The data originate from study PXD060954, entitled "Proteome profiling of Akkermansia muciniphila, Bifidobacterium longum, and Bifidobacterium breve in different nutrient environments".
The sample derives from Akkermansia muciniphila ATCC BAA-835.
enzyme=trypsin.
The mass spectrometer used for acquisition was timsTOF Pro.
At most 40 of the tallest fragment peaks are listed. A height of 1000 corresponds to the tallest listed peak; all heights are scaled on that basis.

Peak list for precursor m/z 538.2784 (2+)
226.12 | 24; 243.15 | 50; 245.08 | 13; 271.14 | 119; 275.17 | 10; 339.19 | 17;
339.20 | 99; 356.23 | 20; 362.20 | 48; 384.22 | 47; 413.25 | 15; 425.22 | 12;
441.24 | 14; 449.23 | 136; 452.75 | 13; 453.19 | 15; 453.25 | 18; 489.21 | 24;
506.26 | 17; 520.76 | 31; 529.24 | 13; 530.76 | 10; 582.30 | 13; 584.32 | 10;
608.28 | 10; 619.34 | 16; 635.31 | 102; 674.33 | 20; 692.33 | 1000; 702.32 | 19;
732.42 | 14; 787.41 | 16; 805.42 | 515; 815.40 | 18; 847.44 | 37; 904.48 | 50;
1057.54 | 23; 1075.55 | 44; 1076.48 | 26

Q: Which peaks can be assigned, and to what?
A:
  275.17 y3 +AGK
  362.20 y4 +S
  449.23 y5 +S
  635.31 y6 +W
  692.33 y7 +G
  805.42 y8 +I
  904.48 y9 +V
  452.75 y9^2+
  271.14 b3 +GNV
  384.22 b4 +I
  441.24 b5 +G
  674.33 y7-H2O
  787.41 y8-H2O
  243.15 a3
  356.23 a4
  413.25 a5
  1075.55 p

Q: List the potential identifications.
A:
* GNVIGWSSAGK (prob. 99%)